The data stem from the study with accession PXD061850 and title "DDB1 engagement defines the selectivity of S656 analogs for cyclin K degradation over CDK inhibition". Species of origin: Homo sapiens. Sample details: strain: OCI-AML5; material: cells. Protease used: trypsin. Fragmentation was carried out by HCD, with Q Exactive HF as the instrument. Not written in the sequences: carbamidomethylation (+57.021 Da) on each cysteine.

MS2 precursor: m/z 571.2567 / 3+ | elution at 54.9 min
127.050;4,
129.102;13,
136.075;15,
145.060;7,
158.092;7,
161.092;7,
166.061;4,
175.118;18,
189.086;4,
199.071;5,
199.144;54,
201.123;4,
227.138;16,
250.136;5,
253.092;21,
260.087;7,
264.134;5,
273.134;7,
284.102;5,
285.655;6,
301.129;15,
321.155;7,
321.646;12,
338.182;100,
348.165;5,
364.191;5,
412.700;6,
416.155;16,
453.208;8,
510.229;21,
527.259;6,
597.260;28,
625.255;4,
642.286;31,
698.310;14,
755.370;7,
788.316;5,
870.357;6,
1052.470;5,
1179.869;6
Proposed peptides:
  [+26.0157]-SLYHDISGDTSGDYR: 0.85
  anything else: 0.15
Modified residues: an acetaldehyde adduct on the N-terminus; Mass error: -0.2 ppm; Matched intensity: 88%; Bond coverage: 11 of 14; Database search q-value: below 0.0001
Peaks accounted for:
* 175.118 = y1
* 338.182 = y2
* 453.208 = y3
* 510.229 = y4
* 597.260 = y5
* 698.310 = y6
* 870.357 = y8
* 227.138 = b2
* 527.259 = b4
* 264.134 = b4++
* 642.286 = b5
* 321.646 = b5++
* 755.370 = b6
* 158.092 = y1-NH3
* 321.155 = y2-NH3
* 1052.470 = y10-H2O
* 412.700 = b7-H2O++
* 199.144 = a2
* 127.050 = SG-H2O internal
* 145.060 = SG internal
* 161.092 = TS-CO internal
* 189.086 = TS internal
* 201.123 = IS internal
* 253.092 = HD internal
* 260.087 = SGD internal
* 273.134 = YH-CO internal
* 301.129 = YH internal
* 416.155 = YHD internal
* 136.075 = immonium Y